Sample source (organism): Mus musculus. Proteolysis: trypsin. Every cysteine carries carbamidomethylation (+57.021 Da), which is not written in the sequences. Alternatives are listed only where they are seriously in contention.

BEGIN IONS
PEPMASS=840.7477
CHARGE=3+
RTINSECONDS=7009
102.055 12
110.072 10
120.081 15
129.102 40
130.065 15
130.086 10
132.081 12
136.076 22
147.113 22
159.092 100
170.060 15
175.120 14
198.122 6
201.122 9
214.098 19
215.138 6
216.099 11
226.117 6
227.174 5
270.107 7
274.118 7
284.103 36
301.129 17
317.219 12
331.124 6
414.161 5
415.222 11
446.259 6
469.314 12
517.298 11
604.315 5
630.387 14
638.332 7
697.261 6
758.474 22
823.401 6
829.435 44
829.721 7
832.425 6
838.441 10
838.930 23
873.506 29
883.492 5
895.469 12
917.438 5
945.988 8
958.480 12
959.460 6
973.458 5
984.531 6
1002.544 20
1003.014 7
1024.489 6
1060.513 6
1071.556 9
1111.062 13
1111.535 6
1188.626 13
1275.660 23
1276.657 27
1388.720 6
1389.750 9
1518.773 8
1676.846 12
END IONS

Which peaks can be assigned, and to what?
- 102.055: immonium E
- 129.102: y1-H2O
- 130.086: y1-NH3
- 147.113: y1
- 159.092: immonium W
- 201.122: int. IS
- 215.138: int. TL
- 216.099: int. NT
- 274.118: int. SW
- 284.103: b2-NH3
- 301.129: b2
- 317.219: y3
- 331.124: int. NTD
- 446.259: y4
- 517.298: y5
- 630.387: y6
- 638.332: y11 2+
- 758.474: y7
- 829.435: y15-H2O 2+
- 838.441: y15 2+
- 873.506: y8
- 984.531: y9-H2O
- 1002.544: y9
- 1188.626: y10
- 1275.660: y11
- 1276.657: y11 isotope
- 1388.720: y12

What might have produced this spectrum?
WNTDNTLGTEISWEN[+0.9840]KLAEGLK (99%)

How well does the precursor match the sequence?
Calculation gives m/z 840.7466, hence an error of +1.3 ppm.

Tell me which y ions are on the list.
y1, y3, y4, y5, y6, y7, y8, y9, y10, y11, y12 and y15.